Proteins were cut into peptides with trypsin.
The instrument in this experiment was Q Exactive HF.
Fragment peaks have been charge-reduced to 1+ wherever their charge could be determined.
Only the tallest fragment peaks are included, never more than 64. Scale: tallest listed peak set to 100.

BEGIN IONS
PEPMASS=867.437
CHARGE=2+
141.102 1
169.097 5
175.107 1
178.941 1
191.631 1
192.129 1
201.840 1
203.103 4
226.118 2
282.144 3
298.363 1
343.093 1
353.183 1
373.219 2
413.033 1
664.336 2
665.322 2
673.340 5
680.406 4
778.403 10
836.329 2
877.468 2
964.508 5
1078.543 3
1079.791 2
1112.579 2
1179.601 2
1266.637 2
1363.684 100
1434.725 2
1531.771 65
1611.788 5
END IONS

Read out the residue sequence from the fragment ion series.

The 2+ precursor ion, m/z 867.437, has neutral mass 1732.859 Da.

With water plus a proton (19.018) as the starting point, the y ladder from the C-terminus reads:
y(n) 665.322: +646.304 = a gap, not read here
y(n) 778.403: +113.081 = L/I
y(n) 877.468: +99.065 = V
y(n) 964.508: +87.040 = S
y(n) 1078.543: +114.035 = N
y(n) 1179.601: +101.058 = T
y(n) 1266.637: +87.036 = S
y(n) 1363.684: +97.047 = P
y(n) 1434.725: +71.041 = A
y(n) 1531.771: +97.046 = P
Subtracting the last y ion from MH+: 202.10 = a gap, perhaps A + M, or C + V, or T + T

So far the sequence reads {202.10}PAPSTNSVL{646.304}, with masses in place of the unread parts. Read L as L or I.

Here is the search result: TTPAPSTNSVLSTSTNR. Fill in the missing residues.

- TT: calculated 202.095, observed 202.10
- STSTNR: calculated 646.303, observed 646.304
Whole peptide: calculated 1732.859 Da, measured 1732.859.

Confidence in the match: 0.99
Peaks accounted for:
| m/z | ion |
|---|---|
| 141.102 | int(PA-CO) |
| 169.097 | int(PA) |
| 175.107 | a2 |
| 203.103 | b2 |
| 282.144 | b3-H2O |
| 353.183 | b4-H2O |
| 665.322 | y6 |
| 673.340 | y13-H2O(2+) |
| 778.403 | y7 |
| 877.468 | y8 |
| 964.508 | y9 |
| 1078.543 | y10 |
| 1179.601 | y11 |
| 1266.637 | y12 |
| 1363.684 | y13 |
| 1434.725 | y14 |
| 1531.771 | y15 |